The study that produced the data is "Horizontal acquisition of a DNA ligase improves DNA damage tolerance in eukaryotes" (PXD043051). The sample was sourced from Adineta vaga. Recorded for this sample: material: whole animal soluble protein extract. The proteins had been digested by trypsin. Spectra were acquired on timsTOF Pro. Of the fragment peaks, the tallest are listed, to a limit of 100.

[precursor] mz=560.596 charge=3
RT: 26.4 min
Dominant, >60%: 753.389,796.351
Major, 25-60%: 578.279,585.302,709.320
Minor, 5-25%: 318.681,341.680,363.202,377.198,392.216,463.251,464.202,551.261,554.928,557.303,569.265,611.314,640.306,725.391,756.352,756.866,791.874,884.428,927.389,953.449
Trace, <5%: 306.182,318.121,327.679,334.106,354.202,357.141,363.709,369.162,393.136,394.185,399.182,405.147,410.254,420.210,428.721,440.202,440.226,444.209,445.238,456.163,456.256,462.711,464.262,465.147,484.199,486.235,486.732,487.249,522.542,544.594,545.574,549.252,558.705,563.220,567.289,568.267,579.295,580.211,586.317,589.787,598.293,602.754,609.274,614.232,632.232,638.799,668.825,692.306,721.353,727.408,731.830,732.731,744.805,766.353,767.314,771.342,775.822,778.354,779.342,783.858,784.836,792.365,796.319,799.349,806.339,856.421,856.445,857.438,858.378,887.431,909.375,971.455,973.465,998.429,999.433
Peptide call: LGREEPAMSMDASTGK [99%]
Intensity explained: 68%
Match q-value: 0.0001
Observed mass: 1678.766 Da
Order not fixed by the main ion series: G2-E4, S13-K16
Ion assignments:
int SMD: 334.106
b6^2: 341.680
b7^2: 377.198
y4: 392.216
int SMDA: 405.147
y5-18: 445.238
b4: 456.256
y5: 463.251
y9^2: 464.202
int MSMD: 465.147
b9^2: 486.235
precursor-17^3: 554.928
a5: 557.303
b5-18: 567.289
b5-17: 568.267
y6: 578.279
b5: 585.302
b11^2: 609.274
y7: 709.320
a7: 725.391
b7: 753.389
y8-18: 778.354
y15^2: 783.858
y8: 796.351
b8: 884.428
y9-18: 909.375
y9: 927.389
b9-18: 953.449
b9: 971.455
y10: 998.429
y10+i: 999.433